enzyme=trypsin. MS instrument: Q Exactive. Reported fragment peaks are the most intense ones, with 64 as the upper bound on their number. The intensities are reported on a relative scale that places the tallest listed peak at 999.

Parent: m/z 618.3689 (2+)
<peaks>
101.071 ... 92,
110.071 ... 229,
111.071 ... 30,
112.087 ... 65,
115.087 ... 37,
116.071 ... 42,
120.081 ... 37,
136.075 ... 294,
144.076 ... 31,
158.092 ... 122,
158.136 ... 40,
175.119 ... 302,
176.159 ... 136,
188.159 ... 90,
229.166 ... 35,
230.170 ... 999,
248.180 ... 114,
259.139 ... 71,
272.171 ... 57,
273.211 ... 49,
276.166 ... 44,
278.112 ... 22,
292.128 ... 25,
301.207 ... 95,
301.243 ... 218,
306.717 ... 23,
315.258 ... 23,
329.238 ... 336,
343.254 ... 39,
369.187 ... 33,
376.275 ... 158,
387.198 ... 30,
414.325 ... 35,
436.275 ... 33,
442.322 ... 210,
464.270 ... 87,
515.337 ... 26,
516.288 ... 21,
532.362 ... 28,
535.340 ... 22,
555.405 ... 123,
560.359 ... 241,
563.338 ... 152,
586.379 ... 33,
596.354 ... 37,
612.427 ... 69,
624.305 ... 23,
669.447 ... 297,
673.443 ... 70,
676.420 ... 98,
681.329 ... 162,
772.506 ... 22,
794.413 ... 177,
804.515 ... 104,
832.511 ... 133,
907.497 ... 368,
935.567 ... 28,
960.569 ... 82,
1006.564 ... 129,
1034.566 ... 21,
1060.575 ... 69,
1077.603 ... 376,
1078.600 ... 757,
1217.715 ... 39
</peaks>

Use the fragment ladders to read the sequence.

Taking the precursor at m/z 618.3689 with its charge of 2+, we get a neutral mass of 1234.723 Da.

y series (read from the C-terminus; start 19.018, water plus a proton):
y1 175.119: +156.101 = R
y2 276.166: +101.047 = T
y? 624.305: +348.139 = a gap, not read here
y? 681.329: +57.024 = G
y? 794.413: +113.084 = L/I
y? 907.497: +113.084 = L/I
End of the y ladder to MH+: 328.23 = V with the terminal +229.16

b ladder from the N-terminus, baseline proton = 1.007:
b1 329.238: +328.231 = V with the terminal +229.16
b2 442.322: +113.084 = L/I
b3 555.405: +113.083 = L/I
b4 612.427: +57.022 = G
b5 669.447: +57.020 = G
b6 832.511: +163.064 = Y
b7 960.569: +128.058 = Q
From the last b ion to the whole peptide (MH+, less water): 257.15 = a gap that may be R + T (this step gives no order)

[TMT6plex]-VLLGGYQTR, calculated mass 1234.724 Da, is the peptide that was matched. These steps cannot tell L from I.

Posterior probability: 99%
Marked peaks:
mz,ion
101.071,immonium Q
112.087,immonium R-NH3
136.075,immonium Y
158.092,y1-NH3
175.119,y1
230.170,tag ion
259.139,y2-NH3
276.166,y2
278.112,internal-GGY
301.243,a1
329.238,b1
387.198,y3-NH3
414.325,a2
442.322,b2
555.405,b3
612.427,b4
624.305,y5
669.447,b5
681.329,y6
794.413,y7
804.515,a6
832.511,b6
907.497,y8
960.569,b7